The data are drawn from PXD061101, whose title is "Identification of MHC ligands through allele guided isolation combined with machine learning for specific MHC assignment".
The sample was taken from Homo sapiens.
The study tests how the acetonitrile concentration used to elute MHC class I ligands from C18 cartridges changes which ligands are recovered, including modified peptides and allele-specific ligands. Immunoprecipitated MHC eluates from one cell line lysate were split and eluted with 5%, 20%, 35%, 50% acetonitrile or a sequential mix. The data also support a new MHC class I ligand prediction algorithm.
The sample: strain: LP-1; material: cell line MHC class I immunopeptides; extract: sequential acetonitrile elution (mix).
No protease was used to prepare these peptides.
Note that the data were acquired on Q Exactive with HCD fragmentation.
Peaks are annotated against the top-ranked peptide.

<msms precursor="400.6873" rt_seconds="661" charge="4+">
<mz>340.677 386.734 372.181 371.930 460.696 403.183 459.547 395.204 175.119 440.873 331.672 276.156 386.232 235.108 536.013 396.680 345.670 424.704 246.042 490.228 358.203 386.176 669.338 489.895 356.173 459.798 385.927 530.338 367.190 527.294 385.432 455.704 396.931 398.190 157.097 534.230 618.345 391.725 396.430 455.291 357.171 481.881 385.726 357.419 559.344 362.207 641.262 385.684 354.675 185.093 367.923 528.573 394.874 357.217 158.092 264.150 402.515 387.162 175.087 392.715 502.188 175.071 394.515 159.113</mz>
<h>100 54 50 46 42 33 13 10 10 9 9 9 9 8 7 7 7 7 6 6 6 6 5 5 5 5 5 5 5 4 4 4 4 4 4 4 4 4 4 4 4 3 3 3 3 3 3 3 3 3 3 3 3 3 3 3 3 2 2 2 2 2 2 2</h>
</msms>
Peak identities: y1 +R = 175.12, y3 +GY = 395.20, y4++ +R = 276.16, y5++ +E = 340.68, y6++ +D = 398.19, y7++ +D = 455.70, y8+++ +R = 356.17, y9+++ +D = 394.52, y11++++ +FR = 371.93, b4 = 534.23, b5++ +R = 345.67, b6++ +D = 403.18, b7++ +D = 460.70, b9+++ +ER = 402.52, y1-NH3 = 158.09, y5-H2O++ = 331.67, a2 = 235.11, precursor-NH3++++ = 396.43, int(DRD) = 387.16, int(DRDD) = 502.19, y11++++ 13C = 372.18, precursor-NH3++++ 13C = 396.68, precursor-NH3++++ 13C2 = 396.93
Putative IDs:
#1 DFRDRDDERGYR, 99%
Mods: none
Calculated mass: 1598.7186 Da
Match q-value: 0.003
Protein match: GRB10-interacting GYF protein 2 (GIGYF2, Q6Y7W6)
Position in protein: 258-269
Protein's organism: Homo sapiens
Precursor neutral mass: 1598.720 Da
Order not fixed by the main ion series: F2-R3, G10-Y11